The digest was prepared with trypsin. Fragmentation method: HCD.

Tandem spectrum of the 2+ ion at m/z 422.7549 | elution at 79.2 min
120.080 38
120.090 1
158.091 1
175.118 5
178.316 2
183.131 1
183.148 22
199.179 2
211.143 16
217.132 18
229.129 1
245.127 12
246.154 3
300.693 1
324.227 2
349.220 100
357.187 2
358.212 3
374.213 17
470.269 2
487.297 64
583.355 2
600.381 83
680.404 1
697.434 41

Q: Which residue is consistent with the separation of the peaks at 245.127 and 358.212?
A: With a residue mass of 113.084, leucine or isoleucine (L/I) matches the gap of 113.085.

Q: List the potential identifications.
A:
#1 FPLLQAR: confident

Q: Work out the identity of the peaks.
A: imm F at 120.080, y1-NH3 at 158.091, y1 at 175.118, PL-CO internal at 183.148, PL internal at 211.143, a2 at 217.132, y2-NH3 at 229.129, b2 at 245.127, y2 at 246.154, y5 2+ at 300.693, PLL internal at 324.227, y6 2+ at 349.220, y3-NH3 at 357.187, b3 at 358.212, y3 at 374.213, y4-NH3 at 470.269, y4 at 487.297, y5-NH3 at 583.355, y5 at 600.381, y6-NH3 at 680.404, y6 at 697.434

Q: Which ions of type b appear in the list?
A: b2 and b3.

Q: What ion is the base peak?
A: m/z 349.220 is due to y6 2+, that is, the last 6 residues (PLLQAR), charge 2+.

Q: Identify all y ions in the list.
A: y1, y2, y3, y4, y5 and y6.